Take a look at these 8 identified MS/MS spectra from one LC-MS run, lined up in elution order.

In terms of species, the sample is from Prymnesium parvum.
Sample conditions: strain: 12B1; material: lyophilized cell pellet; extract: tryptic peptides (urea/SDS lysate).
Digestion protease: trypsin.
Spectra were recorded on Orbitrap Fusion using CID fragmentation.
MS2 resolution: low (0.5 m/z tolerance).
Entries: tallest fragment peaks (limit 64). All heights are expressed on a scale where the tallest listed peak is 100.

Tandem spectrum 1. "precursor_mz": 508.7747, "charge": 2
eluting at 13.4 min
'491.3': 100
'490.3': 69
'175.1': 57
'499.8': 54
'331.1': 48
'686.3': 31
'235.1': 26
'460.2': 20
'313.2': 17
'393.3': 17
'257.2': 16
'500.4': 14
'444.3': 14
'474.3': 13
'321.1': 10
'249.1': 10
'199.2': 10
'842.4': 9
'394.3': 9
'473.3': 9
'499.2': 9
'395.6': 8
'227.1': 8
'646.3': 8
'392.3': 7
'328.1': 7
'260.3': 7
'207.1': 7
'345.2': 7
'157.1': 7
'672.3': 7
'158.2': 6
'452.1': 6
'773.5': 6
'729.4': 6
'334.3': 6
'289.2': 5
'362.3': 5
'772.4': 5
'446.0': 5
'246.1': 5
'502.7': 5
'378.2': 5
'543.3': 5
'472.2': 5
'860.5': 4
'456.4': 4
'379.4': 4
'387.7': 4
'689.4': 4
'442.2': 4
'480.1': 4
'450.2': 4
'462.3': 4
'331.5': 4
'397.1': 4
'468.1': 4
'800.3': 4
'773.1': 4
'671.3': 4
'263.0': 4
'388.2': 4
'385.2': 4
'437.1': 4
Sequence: LITGGEDRR [firm]
Order not fixed by the main ion series: E6-D7
What each peak is: 175.1 y1; 331.1 y2; 689.4 y6; 395.6 y7^2+; 227.1 b2; 328.1 b3; 385.2 b4; 442.2 b5; 686.3 b7; 842.4 b8; 157.1 y1-H2O; 313.2 y2-H2O; 671.3 y6-H2O; 672.3 y6-NH3; 772.4 y7-H2O; 199.2 a2; 543.3 a6; 499.8 prec-H2O^2+

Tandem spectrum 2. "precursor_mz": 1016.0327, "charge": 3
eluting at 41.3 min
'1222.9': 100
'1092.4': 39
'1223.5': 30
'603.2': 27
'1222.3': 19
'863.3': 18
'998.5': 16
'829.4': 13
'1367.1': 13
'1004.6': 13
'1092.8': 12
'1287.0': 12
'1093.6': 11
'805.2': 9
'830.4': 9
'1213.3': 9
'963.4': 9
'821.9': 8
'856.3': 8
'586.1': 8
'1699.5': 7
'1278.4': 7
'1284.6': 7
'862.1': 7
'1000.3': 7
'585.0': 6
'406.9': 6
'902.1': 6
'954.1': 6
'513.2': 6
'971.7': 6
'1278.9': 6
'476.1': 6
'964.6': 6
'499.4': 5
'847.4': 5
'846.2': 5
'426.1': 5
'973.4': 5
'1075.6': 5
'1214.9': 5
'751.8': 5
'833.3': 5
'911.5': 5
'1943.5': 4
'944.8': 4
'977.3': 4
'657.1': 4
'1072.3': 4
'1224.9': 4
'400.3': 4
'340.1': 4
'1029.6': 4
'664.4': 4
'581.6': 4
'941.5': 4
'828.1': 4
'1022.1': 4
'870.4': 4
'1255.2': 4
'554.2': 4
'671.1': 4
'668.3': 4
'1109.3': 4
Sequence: GEQC(cam)QPYPEC(cam)STTC(cam)DEC(cam)DPSC(cam)SNHK [good]
Order not fixed by the main ion series: G1-Q3, C4-Q5, P6-Y7, P8-T12, T13-D18, P19-K25
What each peak is: 829.4 y7; 805.2 y13^2+; 1092.4 y18^2+; 1222.9 y20^2+; 911.5 y22^3+; 603.2 b5; 863.3 b7; 1109.3 b18^2+; 1213.3 y20-H2O^2+; 586.1 b5-NH3; 830.4 y7 iso1

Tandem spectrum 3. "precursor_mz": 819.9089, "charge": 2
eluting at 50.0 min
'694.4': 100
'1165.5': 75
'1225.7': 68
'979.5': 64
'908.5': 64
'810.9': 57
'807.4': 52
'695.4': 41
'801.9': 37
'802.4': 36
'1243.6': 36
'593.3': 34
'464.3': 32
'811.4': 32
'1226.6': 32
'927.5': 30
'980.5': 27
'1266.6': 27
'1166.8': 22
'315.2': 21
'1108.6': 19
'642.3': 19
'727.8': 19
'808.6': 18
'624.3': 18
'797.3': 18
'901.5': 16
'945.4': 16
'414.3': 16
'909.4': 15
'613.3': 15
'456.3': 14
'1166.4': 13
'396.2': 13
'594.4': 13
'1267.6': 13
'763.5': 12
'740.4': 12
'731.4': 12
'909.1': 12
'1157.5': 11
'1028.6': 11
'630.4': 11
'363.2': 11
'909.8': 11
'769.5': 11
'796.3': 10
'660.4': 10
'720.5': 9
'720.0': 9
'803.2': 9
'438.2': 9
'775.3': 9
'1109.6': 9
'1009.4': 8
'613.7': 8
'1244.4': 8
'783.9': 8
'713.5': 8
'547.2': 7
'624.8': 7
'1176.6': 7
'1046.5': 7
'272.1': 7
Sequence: LASTTGEATLTETTSR [firm]
Order not fixed by the main ion series: T14-R16
What each peak is: 363.2 y3; 464.3 y4; 593.3 y5; 694.4 y6; 807.4 y7; 908.5 y8; 979.5 y9; 1108.6 y10; 1165.5 y11; 1266.6 y12; 727.8 y14^2+; 763.5 y15^2+; 272.1 b3; 660.4 b7; 731.4 b8; 945.4 b10; 1046.5 b11; 624.8 y12-H2O^2+; 456.3 b5-H2O; 642.3 b7-H2O; 713.5 b8-H2O; 927.5 b10-H2O; 1028.6 b11-H2O; 1157.5 b12-H2O; 810.9 prec-H2O^2+; 594.4 y5 iso1; 695.4 y6 iso1; 808.6 y7 iso1; 980.5 y9 iso1; 1109.6 y10 iso1; 1166.4 y11 iso1; 1267.6 y12 iso1

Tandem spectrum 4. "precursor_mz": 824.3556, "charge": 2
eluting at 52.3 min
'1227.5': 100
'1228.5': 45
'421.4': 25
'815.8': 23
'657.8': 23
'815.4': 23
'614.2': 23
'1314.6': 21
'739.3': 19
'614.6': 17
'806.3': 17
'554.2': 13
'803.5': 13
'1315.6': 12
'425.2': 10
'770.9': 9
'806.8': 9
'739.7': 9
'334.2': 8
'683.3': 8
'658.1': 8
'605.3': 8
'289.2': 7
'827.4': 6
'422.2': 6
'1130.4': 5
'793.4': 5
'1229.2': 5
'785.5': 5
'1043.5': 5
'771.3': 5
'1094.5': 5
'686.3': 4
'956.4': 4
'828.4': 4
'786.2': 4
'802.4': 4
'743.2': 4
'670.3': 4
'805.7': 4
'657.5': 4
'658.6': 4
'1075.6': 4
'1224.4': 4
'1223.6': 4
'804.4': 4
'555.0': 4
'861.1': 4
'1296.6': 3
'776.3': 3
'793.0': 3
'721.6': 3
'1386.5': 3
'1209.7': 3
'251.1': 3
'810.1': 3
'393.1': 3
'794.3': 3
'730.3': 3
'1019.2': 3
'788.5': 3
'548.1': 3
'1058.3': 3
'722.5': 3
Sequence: GLYSPSSEGSEEYSR [firm]
Order not fixed by the main ion series: G1-L2, G9-S10, S14-R15
What each peak is: 425.2 y3; 554.2 y4; 683.3 y5; 827.4 y7; 956.4 y8; 1043.5 y9; 1130.4 y10; 1227.5 y11; 614.2 y11^2+; 1314.6 y12; 657.8 y12^2+; 739.3 y13^2+; 334.2 b3; 421.4 b4; 605.3 b6; 1094.5 b11; 1223.6 b12; 1386.5 b13; 1209.7 y11-H2O; 1296.6 y12-H2O; 803.5 b8-H2O; 393.1 a4; 793.4 a8; 815.4 prec-H2O^2+; 422.2 b4 iso1; 804.4 b8-H2O iso1; 1228.5 y11 iso1; 1315.6 y12 iso1

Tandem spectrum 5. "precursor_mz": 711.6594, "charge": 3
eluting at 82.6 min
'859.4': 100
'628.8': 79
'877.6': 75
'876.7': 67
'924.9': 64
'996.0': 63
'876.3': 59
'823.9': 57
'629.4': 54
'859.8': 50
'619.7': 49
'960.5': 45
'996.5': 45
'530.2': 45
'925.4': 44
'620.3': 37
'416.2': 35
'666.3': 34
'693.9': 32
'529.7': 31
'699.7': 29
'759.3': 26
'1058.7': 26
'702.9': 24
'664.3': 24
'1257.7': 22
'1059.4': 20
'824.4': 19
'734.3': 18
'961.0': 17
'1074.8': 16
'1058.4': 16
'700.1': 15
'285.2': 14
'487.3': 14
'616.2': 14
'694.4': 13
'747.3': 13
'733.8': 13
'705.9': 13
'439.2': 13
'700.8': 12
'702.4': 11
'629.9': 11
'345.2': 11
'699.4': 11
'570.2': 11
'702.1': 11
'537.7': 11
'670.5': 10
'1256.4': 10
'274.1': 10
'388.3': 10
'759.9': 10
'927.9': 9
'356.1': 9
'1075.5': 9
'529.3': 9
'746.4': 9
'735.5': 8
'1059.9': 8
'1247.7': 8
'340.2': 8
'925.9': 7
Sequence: AAAAMAEMEAMEAGGATAHTIK [good]
Order not fixed by the main ion series: A10-A16, T17-K22
What each peak is: 670.5 y6; 1257.7 y13; 629.4 y13^2+; 693.9 y14^2+; 759.3 y15^2+; 823.9 y16^2+; 859.4 y17^2+; 924.9 y18^2+; 960.5 y19^2+; 996.0 y20^2+; 285.2 b4; 416.2 b5; 487.3 b6; 616.2 b7; 747.3 b8; 876.3 b9; 705.9 prec-H2O^3+

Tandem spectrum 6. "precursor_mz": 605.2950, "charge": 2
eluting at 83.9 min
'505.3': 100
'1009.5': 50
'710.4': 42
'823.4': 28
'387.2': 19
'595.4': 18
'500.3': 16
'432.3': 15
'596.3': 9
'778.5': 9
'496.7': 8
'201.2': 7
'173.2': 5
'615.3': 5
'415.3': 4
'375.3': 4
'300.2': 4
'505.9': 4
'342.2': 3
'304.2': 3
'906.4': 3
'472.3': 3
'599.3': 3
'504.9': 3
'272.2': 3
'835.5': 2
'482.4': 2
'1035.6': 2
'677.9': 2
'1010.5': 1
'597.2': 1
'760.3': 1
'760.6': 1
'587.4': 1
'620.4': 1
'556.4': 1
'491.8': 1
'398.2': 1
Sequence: SIWLDYGAER [firm]
Order not fixed by the main ion series: S1-I2
What each peak is: 304.2 y2; 375.3 y3; 432.3 y4; 595.4 y5; 710.4 y6; 823.4 y7; 1009.5 y8; 505.3 y8^2+; 201.2 b2; 387.2 b3; 500.3 b4; 615.3 b5; 778.5 b6; 835.5 b7; 906.4 b8; 1035.6 b9; 415.3 y4-NH3; 482.4 b4-H2O; 173.2 a2; 472.3 a4; 1010.5 y8 iso1

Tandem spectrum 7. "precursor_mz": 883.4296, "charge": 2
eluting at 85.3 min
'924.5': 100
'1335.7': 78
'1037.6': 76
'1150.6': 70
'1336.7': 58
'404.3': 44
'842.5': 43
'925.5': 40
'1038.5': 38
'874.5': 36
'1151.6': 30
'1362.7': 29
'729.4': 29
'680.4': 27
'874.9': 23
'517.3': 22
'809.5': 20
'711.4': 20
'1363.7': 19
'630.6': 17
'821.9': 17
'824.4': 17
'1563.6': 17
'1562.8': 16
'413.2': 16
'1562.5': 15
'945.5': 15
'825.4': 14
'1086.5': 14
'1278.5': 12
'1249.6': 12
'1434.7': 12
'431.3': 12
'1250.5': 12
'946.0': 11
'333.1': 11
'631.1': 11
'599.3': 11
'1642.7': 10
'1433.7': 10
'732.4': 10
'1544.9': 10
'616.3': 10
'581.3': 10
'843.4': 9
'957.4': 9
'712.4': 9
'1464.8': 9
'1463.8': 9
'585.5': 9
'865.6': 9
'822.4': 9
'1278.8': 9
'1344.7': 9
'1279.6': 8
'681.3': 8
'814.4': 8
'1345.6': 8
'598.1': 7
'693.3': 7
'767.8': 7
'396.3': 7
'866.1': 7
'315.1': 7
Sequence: SGSAQGQLIDEYIAEGK [firm]
Order not fixed by the main ion series: S1-S3, G16-K17
What each peak is: 333.1 y3; 404.3 y4; 517.3 y5; 680.4 y6; 809.5 y7; 924.5 y8; 1037.6 y9; 1150.6 y10; 1278.8 y11; 1335.7 y12; 1463.8 y13; 732.4 y13^2+; 767.8 y14^2+; 431.3 b5; 616.3 b7; 729.4 b8; 842.5 b9; 957.4 b10; 1086.5 b11; 1249.6 b12; 1362.7 b13; 1433.7 b14; 1562.8 b15; 315.1 y3-H2O; 413.2 b5-H2O; 599.3 b7-NH3; 711.4 b8-H2O; 824.4 b9-H2O; 1344.7 b13-H2O; 874.5 prec-H2O^2+; 681.3 y6 iso1; 712.4 b8-H2O iso1; 843.4 b9 iso1; 925.5 y8 iso1; 1038.5 y9 iso1; 1151.6 y10 iso1; 1250.5 b12 iso1; 1336.7 y12 iso1; 1345.6 b13-H2O iso1; 1363.7 b13 iso1; 1434.7 b14 iso1; 1464.8 y13 iso1; 1563.6 b15 iso1

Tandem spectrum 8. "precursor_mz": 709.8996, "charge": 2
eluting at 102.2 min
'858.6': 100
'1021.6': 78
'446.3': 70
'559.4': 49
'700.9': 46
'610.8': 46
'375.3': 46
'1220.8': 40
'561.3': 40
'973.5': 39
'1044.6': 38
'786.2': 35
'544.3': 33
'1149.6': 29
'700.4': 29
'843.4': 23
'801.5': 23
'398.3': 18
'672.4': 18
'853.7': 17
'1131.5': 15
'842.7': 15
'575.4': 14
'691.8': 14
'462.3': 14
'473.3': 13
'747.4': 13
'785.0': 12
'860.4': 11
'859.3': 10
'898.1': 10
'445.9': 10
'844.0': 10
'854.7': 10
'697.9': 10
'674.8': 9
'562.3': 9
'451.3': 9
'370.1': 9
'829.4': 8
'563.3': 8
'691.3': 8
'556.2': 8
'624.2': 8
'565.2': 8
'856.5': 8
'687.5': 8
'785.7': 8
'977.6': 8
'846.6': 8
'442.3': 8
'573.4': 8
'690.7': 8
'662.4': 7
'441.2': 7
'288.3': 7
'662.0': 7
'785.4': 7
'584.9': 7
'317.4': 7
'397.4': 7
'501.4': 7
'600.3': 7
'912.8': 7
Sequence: VVAQYGELLASLR [firm]
Order not fixed by the main ion series: L12-R13
What each peak is: 288.3 y2; 375.3 y3; 446.3 y4; 559.4 y5; 672.4 y6; 801.5 y7; 858.6 y8; 1021.6 y9; 1149.6 y10; 575.4 y10^2+; 1220.8 y11; 610.8 y11^2+; 398.3 b4; 561.3 b5; 747.4 b7; 860.4 b8; 973.5 b9; 1044.6 b10; 1131.5 b11; 544.3 b5-NH3; 600.3 b6-H2O; 843.4 b8-NH3; 700.9 prec-H2O^2+; 562.3 b5 iso1